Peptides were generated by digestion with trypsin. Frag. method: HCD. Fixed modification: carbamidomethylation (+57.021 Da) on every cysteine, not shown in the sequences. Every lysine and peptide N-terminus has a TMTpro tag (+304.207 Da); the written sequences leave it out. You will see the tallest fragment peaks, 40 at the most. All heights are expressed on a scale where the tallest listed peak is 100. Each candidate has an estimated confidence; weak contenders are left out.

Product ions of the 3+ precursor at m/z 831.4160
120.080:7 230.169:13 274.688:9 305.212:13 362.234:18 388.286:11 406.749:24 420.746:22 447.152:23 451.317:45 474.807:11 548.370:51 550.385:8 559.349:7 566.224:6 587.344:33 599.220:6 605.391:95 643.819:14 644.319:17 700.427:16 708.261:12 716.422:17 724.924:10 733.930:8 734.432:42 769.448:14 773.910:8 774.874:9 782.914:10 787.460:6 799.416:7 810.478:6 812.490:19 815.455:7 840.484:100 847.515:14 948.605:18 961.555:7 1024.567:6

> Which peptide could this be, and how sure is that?
GPQIS[+79.9663]APSM[+15.9949]DFNLEGPK [probable]; GPQISAPS[+79.9663]M[+15.9949]DFNLEGPK [outside chance]
The site of the modification is ambiguous.

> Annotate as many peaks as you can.
120.080: F immonium, 274.688: y2(2+), 305.212: tag ion, 362.234: b1, 447.152: int PSM[+15.9949]D, 451.317: y1, 548.370: y2, 559.349: a3, 587.344: b3, 605.391: y3, 700.427: b4, 708.261: int PSM[+15.9949]DFN, 716.422: y4-H2O, 734.432: y4, 769.448: b5-H3PO4, 840.484: b6-H3PO4, 847.515: y5, 961.555: y6, 1024.567: b8-H3PO4

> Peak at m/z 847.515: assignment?
m/z 847.515 is due to y5, that is, the last 5 residues (LEGPK), charge 1+.